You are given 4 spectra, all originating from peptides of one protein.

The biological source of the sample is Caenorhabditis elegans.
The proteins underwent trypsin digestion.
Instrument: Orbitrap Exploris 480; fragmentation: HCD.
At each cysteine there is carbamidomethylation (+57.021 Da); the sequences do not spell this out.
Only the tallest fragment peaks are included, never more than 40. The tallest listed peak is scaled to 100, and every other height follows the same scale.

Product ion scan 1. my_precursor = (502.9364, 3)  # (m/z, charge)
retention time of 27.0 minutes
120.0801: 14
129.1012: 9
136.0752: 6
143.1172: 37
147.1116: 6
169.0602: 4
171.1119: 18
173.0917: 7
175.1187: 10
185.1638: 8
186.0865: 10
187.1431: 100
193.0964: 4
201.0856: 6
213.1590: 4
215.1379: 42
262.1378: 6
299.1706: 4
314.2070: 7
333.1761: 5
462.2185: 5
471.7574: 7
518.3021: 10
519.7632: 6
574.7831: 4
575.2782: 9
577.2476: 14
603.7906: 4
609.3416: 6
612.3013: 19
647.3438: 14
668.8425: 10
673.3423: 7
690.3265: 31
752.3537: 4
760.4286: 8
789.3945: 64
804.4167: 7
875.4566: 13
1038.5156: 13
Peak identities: {"a2": 143.1172, "y11++": 612.3013, "b2": 171.1119, "y6": 647.3438, "y9": 1038.5156, "y8": 875.4566, "y1": 175.1187, "y5": 518.3021, "y12++": 668.8425, "y10-NH3++": 575.2782, "y7": 760.4286, "y9++": 519.7632, "immonium Y": 136.0752, "y11-NH3++": 603.7906, "internal-IGQ": 299.1706, "y10-H2O++": 574.7831}
Hits:
1) AVIGQYDIEGGTKR	high, 99%

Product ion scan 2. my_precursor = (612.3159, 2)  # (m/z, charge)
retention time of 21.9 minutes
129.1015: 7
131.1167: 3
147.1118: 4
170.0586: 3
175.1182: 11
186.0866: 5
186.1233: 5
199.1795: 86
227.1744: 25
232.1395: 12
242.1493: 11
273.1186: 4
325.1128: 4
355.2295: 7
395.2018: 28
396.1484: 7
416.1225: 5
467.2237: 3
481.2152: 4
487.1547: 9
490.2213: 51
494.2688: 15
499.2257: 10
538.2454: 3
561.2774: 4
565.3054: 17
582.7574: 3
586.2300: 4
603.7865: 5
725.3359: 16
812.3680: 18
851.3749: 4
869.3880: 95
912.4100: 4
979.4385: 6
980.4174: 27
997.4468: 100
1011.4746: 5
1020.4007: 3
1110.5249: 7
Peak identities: {"y9": 997.4468, "y8": 869.3880, "a2": 199.1795, "y9-H2O++": 490.2213, "y3": 395.2018, "y9-NH3": 980.4174, "b2": 227.1744, "y7": 812.3680, "y5": 565.3054, "y6": 725.3359, "y4": 494.2688, "y2": 232.1395, "internal-IQ": 242.1493, "y1": 175.1182, "y9++": 499.2257, "y10": 1110.5249, "b3": 355.2295, "y9-H2O": 979.4385, "internal-QG": 186.0866, "y8-H2O": 851.3749, "internal-QGS": 273.1186}
Hits:
1) IIQGSCAVYGR	high, 99%

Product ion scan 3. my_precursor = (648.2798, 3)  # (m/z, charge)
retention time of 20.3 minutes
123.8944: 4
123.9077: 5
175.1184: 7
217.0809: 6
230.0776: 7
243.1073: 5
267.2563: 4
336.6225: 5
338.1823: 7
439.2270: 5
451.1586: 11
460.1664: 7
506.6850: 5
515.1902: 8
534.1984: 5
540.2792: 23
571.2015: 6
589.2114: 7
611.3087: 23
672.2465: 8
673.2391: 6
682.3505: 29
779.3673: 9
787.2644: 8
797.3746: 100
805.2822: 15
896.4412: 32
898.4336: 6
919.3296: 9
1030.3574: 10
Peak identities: {"y7": 797.3746, "y8": 896.4412, "y6": 682.3505, "y5": 611.3087, "y4": 540.2792, "b7": 805.2822, "b9-NH3": 1030.3574, "y7-H2O": 779.3673, "b8": 919.3296, "b6-H2O": 672.2465, "b7-H2O": 787.2644, "b5": 589.2114, "y1": 175.1184, "y2": 338.1823, "internal-DN": 230.0776, "internal-ES": 217.0809, "b5-H2O": 571.2015, "b6-NH3": 673.2391, "y3": 439.2270, "internal-NQ": 243.1073}
Hits:
1) QESEDTDNQVDAATTYR	high, 99%

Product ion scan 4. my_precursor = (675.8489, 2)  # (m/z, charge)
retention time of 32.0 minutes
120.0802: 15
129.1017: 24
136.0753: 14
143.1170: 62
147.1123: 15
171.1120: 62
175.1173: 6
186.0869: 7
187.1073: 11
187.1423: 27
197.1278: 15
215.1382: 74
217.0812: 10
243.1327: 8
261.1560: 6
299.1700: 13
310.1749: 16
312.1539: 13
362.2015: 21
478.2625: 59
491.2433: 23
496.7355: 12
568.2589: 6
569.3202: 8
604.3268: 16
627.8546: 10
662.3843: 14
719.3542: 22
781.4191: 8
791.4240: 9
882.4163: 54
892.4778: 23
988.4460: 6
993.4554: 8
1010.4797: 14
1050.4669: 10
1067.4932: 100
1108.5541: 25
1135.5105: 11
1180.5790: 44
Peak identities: {"y10": 1067.4932, "internal-IE-CO": 215.1382, "a2": 143.1170, "b2": 171.1120, "y8": 882.4163, "y11": 1180.5790, "y1-H2O": 129.1017, "y5": 491.2433, "y7": 719.3542, "y4": 362.2015, "y6": 604.3268, "y1": 147.1123, "y9": 1010.4797, "immonium Y": 136.0753, "internal-IGQ": 299.1700, "y9-H2O++": 496.7355, "y10-NH3": 1050.4669, "internal-IE": 243.1327, "y9-NH3": 993.4554, "internal-GQ": 186.0869}
Hits:
1) AVIGQYDIEGGTK	high, 99%

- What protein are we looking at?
  Condensin-2 complex subunit kle-2 (kle-2, P34341).

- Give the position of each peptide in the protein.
  QESEDTDNQVDAATTYR (45-61), IIQGSCAVYGR (71-81), AVIGQYDIEGGTK (740-752), AVIGQYDIEGGTKR (740-753).

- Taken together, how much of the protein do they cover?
  They cover 42 of 821 residues (5%).